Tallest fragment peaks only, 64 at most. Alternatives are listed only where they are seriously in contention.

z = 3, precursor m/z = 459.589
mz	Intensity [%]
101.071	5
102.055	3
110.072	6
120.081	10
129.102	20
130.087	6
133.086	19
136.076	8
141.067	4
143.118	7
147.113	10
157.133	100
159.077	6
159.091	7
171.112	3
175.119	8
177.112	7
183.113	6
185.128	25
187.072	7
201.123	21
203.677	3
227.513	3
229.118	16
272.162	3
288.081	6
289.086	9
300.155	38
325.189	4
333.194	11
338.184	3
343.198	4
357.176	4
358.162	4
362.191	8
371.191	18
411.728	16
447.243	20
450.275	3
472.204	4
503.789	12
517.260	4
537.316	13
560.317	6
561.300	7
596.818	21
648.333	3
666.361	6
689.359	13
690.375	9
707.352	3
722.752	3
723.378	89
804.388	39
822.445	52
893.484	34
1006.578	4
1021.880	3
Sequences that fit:
  AIADLAVGEAKYR: 0.99
PTMs: none; Molecular formula: C61H101N17O19; Intensity explained: 70%; Backbone bonds with an ion: 10 of 12; Protein: External NADH-ubiquinone oxidoreductase 1, mitochondrial (NDE1, P40215); Position in protein: 505-517; Species: Saccharomyces cerevisiae
Matched peaks: 102.055: immonium E, 136.076: immonium Y, 143.118: internal AV-CO, 157.133: a2, 159.077: internal AD-CO, 171.112: internal AV, 175.119: y1, 185.128: b2, 187.072: internal AD, 201.123: internal DL-CO, 229.118: internal DL, 300.155: internal IAD, 338.184: y2, 343.198: a4, 357.176: internal AVGE, 362.191: y6(2+), 371.191: b4, 411.728: y7(2+), 447.243: y8(2+), 503.789: y9(2+), 537.316: y4, 561.300: y10(2+), 596.818: y11(2+), 666.361: y5, 723.378: y6, 822.445: y7, 893.484: y8, 1006.578: y9

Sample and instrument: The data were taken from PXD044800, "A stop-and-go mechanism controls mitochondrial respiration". Material from Saccharomyces cerevisiae was analysed. Experimental condition: material: mitochondria. The proteins underwent trypsin digestion. The peptides were measured on Orbitrap Exploris 480.